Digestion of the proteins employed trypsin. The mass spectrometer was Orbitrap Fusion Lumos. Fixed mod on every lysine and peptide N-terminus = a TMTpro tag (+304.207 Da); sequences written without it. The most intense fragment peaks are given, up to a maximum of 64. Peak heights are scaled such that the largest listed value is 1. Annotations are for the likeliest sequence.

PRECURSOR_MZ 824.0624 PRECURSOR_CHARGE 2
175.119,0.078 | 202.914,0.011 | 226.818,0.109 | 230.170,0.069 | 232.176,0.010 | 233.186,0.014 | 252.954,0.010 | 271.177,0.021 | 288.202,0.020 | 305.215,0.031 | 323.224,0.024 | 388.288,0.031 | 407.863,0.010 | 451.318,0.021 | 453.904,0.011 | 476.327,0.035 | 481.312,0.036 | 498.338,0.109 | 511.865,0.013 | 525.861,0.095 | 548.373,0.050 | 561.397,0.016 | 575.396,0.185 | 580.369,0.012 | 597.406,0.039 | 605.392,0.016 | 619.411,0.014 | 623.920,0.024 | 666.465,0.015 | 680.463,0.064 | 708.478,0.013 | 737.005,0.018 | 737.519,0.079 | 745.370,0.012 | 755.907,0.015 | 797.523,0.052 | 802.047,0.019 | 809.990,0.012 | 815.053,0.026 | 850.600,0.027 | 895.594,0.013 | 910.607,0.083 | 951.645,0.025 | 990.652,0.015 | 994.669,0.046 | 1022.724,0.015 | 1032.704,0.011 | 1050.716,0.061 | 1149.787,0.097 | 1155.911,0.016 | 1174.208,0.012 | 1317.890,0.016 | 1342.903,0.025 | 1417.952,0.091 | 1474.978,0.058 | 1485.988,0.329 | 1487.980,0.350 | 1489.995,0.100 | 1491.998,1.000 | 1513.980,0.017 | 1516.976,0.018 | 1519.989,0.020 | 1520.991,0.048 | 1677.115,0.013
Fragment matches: 175.119 -> y1 +R; 288.202 -> y2 +L; 498.338 -> y4 +PI; 597.406 -> y5 +V; 797.523 -> y7 +TV; 910.607 -> y8 +I; 737.519 -> b1 +K; 850.600 -> b2 +I; 951.645 -> b3 +T; 1050.716 -> b4 +V; 525.861 -> b4++; 1149.787 -> b5 +V; 575.396 -> b5++; 623.920 -> b6++ +P; 680.463 -> b7++ +I; 737.005 -> b8++ +L; 271.177 -> y2-NH3; 481.312 -> y4-NH3; 1032.704 -> b4-H2O; 1342.903 -> b7-NH3; 1022.724 -> a4; 815.053 -> precursor-H2O++; 305.215 -> whole tag
Possible sequences:
#1 KITVVPILR (99%)
PTMs: only the fixed ones | Molecular formula: C65[13C]14H141N15[15N]4O17 | Monoisotopic mass: 1646.1104 Da | Error: -0.1 ppm | Explained intensity: 31% | Measured neutral mass: 1646.110 Da | Order not shown by the fragments: none